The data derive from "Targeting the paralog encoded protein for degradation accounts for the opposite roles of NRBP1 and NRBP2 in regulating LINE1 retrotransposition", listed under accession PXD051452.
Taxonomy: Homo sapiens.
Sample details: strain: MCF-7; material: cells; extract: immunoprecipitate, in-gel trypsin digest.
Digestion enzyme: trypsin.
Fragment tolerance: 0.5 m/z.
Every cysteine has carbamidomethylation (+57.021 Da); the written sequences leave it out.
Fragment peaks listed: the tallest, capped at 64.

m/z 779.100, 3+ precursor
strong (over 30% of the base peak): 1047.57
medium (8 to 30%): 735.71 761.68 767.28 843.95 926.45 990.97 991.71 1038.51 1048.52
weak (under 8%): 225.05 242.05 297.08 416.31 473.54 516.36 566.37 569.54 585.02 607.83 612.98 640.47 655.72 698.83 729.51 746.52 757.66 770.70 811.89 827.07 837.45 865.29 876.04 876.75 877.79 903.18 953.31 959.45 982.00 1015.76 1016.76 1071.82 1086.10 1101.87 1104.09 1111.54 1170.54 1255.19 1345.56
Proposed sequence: LQLETEIE[+14.0157]ALKEELLFM[+15.9949]KK
Probability correct: 30%
Close rivals: LQLETEIEALKE[+14.0157]ELLFM[+15.9949]KK (prob. 20%); LQLETEIEALKEE[+14.0157]LLFM[+15.9949]KK (prob. 20%); LQLETE[+14.0157]IEALKEELLFM[+15.9949]KK (prob. 10%)
The peaks do not settle the modification site.
Protein: Keratin, type I cytoskeletal 18 (KRT18, P05783) | Taxon: Homo sapiens
Ion assignments, taking the likeliest candidate:
mz,ion
876.04,y14 2+
926.45,y15 2+
990.97,y16 2+
1047.57,y17 2+
698.83,y17 3+
242.05,b2
982.00,y16-H2O 2+
1038.51,y17-H2O 2+
1086.10,b18-H2O 2+